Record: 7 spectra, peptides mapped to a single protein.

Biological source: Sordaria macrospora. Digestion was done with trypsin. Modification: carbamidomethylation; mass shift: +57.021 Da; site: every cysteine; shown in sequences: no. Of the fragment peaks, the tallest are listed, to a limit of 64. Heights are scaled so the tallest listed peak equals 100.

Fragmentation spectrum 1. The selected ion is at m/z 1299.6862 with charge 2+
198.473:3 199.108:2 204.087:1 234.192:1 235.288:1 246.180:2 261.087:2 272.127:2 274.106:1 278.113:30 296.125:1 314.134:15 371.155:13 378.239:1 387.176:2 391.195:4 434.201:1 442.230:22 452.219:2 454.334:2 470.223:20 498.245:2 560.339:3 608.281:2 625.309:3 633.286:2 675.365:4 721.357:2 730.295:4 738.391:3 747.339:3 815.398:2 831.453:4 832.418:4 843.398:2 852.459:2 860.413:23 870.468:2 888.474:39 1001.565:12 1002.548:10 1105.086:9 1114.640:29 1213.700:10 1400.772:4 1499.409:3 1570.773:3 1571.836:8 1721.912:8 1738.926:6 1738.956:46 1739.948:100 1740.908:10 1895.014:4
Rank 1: YNIPTDGVPAGNWVLLGGVDNSIVK (prob. 0.99)
Matched peaks:
* 199.108 = int. PT
* 246.180 = y2
* 261.087 = b2-NH3
* 278.113 = b2
* 314.134 = int. PTD
* 371.155 = int. PTDG
* 391.195 = b3
* 470.223 = int. PTDGV
* 560.339 = y5
* 625.309 = int. PAGNWV
* 675.365 = y6
* 831.453 = y8
* 832.418 = a8
* 843.398 = b8-NH3
* 860.413 = b8
* 870.468 = y9-H2O
* 888.474 = y9
* 1001.565 = y10
* 1114.640 = y11
* 1213.700 = y12
* 1721.912 = y17-NH3
* 1738.956 = y17
* 1895.014 = y19

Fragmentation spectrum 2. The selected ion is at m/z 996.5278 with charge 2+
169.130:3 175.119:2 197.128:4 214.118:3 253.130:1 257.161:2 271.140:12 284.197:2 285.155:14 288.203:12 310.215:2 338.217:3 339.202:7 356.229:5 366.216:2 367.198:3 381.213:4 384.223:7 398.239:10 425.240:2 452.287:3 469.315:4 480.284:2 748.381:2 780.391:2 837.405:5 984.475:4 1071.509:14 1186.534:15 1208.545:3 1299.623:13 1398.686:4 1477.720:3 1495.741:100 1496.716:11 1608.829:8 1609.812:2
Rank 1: VNGLLPVIDSFGFETDLR (prob. 0.99)
Matched peaks:
* 175.119 = y1
* 197.128 = int. PV
* 214.118 = b2
* 253.130 = b3-H2O
* 271.140 = b3
* 284.197 = int. GLL
* 285.155 = int. NGL
* 288.203 = y2
* 310.215 = int. LPV
* 356.229 = a4
* 366.216 = b4-H2O
* 367.198 = b4-NH3
* 384.223 = b4
* 398.239 = int. NGLL
* 425.240 = int. PVID
* 480.284 = b5-NH3
* 748.381 = y13 2+
* 780.391 = y6
* 837.405 = y7
* 984.475 = y8
* 1071.509 = y9
* 1186.534 = y10
* 1299.623 = y11
* 1398.686 = y12
* 1477.720 = y13-H2O
* 1495.741 = y13
* 1608.829 = y14

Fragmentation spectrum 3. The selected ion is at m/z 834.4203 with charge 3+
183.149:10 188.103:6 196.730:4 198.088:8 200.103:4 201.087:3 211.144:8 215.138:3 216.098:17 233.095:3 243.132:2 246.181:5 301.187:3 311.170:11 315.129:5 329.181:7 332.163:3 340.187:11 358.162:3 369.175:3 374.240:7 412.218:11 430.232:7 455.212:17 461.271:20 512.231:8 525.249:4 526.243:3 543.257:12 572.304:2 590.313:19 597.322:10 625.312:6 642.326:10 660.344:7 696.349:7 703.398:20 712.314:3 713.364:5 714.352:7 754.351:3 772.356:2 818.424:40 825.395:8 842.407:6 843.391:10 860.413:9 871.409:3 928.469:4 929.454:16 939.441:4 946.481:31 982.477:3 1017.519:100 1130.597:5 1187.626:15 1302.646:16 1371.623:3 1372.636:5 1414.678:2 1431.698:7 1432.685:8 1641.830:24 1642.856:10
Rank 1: NTITMVAEPLEDGIAQDIESGAVK (prob. 0.99)
Matched peaks:
* 183.149 = int. PL-CO
* 188.103 = a2
* 198.088 = b2-H2O
* 200.103 = int. AQ
* 201.087 = int. AE
* 211.144 = int. PL
* 215.138 = int. TI
* 216.098 = b2
* 233.095 = int. TM
* 243.132 = int. LE
* 246.181 = y2
* 301.187 = a3
* 311.170 = b3-H2O
* 315.129 = int. AQD
* 329.181 = b3
* 332.163 = int. TMV
* 340.187 = int. EPL
* 358.162 = int. LED
* 374.240 = y4
* 412.218 = b4-H2O
* 430.232 = b4
* 455.212 = int. PLED
* 461.271 = y5
* 512.231 = int. PLEDG
* 543.257 = b5-H2O
* 572.304 = y6-H2O
* 590.313 = y6
* 642.326 = b6-H2O
* 660.344 = b6
* 703.398 = y7
* 713.364 = b7-H2O
* 714.352 = b7-NH3
* 818.424 = y8
* 842.407 = b8-H2O
* 843.391 = b8-NH3
* 860.413 = b8
* 928.469 = y9-H2O
* 929.454 = y9-NH3
* 946.481 = y9
* 1017.519 = y10
* 1130.597 = y11
* 1187.626 = y12
* 1302.646 = y13
* 1414.678 = y14-NH3
* 1431.698 = y14
* 1641.830 = y16

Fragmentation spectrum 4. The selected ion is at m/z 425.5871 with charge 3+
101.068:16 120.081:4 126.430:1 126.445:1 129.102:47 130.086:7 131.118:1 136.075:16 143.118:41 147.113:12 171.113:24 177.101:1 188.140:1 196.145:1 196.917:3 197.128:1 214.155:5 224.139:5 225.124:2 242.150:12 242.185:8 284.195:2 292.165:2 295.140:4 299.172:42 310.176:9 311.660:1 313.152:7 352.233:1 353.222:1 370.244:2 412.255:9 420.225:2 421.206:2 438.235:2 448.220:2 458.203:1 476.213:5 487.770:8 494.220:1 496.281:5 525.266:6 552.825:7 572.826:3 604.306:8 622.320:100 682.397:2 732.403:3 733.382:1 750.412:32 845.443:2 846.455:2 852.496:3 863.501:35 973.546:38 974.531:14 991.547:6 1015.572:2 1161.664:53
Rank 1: LGIQLKPSQYK (prob. 0.99)
Matched peaks:
* 129.102 = y1-H2O
* 130.086 = y1-NH3
* 136.075 = immonium Y
* 143.118 = a2
* 147.113 = y1
* 171.113 = b2
* 214.155 = int. IQ-CO
* 242.150 = int. IQ
* 242.185 = int. LK
* 284.195 = b3
* 292.165 = y2-H2O
* 295.140 = int. PSQ-H2O
* 299.172 = int. GIQ
* 310.176 = y2
* 311.660 = y5 2+
* 313.152 = int. PSQ
* 370.244 = int. QLK
* 412.255 = b4
* 420.225 = y3-H2O
* 421.206 = y3-NH3
* 438.235 = y3
* 476.213 = int. PSQY
* 487.770 = y8-NH3 2+
* 496.281 = y8 2+
* 525.266 = y4
* 552.825 = y9 2+
* 572.826 = y10-NH3 2+
* 604.306 = y5-H2O
* 622.320 = y5
* 732.403 = y6-H2O
* 733.382 = y6-NH3
* 750.412 = y6
* 863.501 = y7
* 973.546 = y8-H2O
* 974.531 = y8-NH3
* 991.547 = y8
* 1161.664 = y10

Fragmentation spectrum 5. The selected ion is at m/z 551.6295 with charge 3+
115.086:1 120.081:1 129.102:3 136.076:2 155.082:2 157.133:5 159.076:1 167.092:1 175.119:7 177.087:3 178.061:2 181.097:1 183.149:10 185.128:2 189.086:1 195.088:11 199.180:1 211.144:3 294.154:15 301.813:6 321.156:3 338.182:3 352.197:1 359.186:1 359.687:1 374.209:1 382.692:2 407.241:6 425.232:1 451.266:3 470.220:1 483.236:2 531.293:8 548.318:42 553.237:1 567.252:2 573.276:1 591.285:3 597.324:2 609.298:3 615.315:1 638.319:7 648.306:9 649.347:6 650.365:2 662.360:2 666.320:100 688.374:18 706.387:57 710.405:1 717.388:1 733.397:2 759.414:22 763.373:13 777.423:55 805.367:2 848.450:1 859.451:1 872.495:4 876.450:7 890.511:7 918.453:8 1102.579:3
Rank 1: GHVLSDGPIAGTPLYR (prob. 0.99)
Matched peaks:
* 136.076 = immonium Y
* 155.082 = int. GP
* 157.133 = int. IA-CO
* 159.076 = int. GT
* 167.092 = a2
* 175.119 = y1
* 183.149 = int. PI-CO
* 185.128 = int. IA
* 195.088 = b2
* 211.144 = int. PI
* 294.154 = b3
* 321.156 = y2-NH3
* 338.182 = y2
* 374.209 = int. PLY
* 407.241 = b4
* 451.266 = y3
* 531.293 = y4-NH3
* 548.318 = y4
* 591.285 = b6-H2O
* 609.298 = b6
* 615.315 = y12-NH3 2+
* 648.306 = b7-H2O
* 649.347 = b14-H2O 2+
* 666.320 = b7
* 688.374 = y6-H2O
* 706.387 = y6
* 759.414 = y7-H2O
* 763.373 = b8
* 777.423 = y7
* 872.495 = y8-H2O
* 876.450 = b9
* 890.511 = y8

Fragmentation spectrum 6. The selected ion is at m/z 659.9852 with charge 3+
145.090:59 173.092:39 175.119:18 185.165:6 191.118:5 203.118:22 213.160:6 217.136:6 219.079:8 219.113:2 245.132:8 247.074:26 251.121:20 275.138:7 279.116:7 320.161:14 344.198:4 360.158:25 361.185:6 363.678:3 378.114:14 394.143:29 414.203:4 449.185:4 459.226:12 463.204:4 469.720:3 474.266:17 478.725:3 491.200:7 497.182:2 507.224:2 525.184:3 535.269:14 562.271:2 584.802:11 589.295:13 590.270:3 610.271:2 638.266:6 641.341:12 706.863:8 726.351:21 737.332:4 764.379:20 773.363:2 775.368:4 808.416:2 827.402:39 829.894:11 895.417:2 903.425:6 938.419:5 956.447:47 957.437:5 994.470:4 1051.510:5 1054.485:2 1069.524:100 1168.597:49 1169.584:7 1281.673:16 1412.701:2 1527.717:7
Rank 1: TAFMDMLVLETHDIADR (prob. 0.99)
Matched peaks:
* 173.092 = b2
* 175.119 = y1
* 185.165 = int. LV-CO
* 191.118 = int. AF-CO
* 213.160 = int. LV
* 217.136 = int. ML-CO
* 219.079 = int. MD-CO
* 219.113 = int. AF
* 245.132 = int. ML
* 247.074 = int. MD
* 251.121 = int. FM-CO
* 279.116 = int. FM
* 320.161 = b3
* 344.198 = int. MLV
* 360.158 = int. DML
* 361.185 = y3
* 363.678 = y6 2+
* 378.114 = int. MDM
* 394.143 = int. FMD
* 414.203 = y7 2+
* 459.226 = int. DMLV
* 469.720 = y8-H2O 2+
* 474.266 = y4
* 478.725 = y8 2+
* 491.200 = int. MDML
* 525.184 = int. FMDM
* 535.269 = y9 2+
* 584.802 = y10 2+
* 589.295 = y5
* 641.341 = y11 2+
* 706.863 = y12 2+
* 726.351 = y6
* 764.379 = y13 2+
* 827.402 = y7
* 829.894 = y14 2+
* 903.425 = y15 2+
* 938.419 = y8-H2O
* 956.447 = y8
* 1051.510 = y9-H2O
* 1069.524 = y9
* 1168.597 = y10
* 1281.673 = y11
* 1412.701 = y12

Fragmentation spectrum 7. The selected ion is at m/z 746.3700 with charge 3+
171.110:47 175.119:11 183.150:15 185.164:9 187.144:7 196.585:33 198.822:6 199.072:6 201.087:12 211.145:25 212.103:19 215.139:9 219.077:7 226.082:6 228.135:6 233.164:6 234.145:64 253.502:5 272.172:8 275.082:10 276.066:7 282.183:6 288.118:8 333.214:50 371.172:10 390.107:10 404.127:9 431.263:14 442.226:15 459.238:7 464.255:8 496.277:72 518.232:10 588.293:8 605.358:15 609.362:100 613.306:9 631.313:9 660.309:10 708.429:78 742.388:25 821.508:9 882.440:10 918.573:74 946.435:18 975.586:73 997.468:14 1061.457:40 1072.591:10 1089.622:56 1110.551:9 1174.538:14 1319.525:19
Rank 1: VAESMLNCDQNGPLVLYVSK (prob. 0.99)
Matched peaks:
* 171.110 = b2
* 183.150 = int. PL-CO
* 201.087 = int. AE
* 211.145 = int. PL
* 228.135 = int. LN
* 234.145 = y2
* 275.082 = int. NC
* 276.066 = int. CD
* 288.118 = int. AES
* 333.214 = y3
* 390.107 = int. NCD
* 496.277 = y4
* 518.232 = b5
* 609.362 = y5
* 613.306 = b6-H2O
* 631.313 = b6
* 708.429 = y6
* 821.508 = y7
* 918.573 = y8
* 975.586 = y9
* 1072.591 = y10-NH3
* 1089.622 = y10
* 1319.525 = b12

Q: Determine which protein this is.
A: Tr-type G domain-containing protein (SMACR_05788, A0A8S8ZHF0).

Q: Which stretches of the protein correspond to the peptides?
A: TAFMDMLVLETHDIADR (147-163), LGIQLKPSQYK (412-422), VAESMLNCDQNGPLVLYVSK (474-493), YNIPTDGVPAGNWVLLGGVDNSIVK (550-574), NTITMVAEPLEDGIAQDIESGAVK (698-721), GHVLSDGPIAGTPLYR (870-885), VNGLLPVIDSFGFETDLR (886-903).

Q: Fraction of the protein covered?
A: Together they cover 131 out of 985 residues (13%).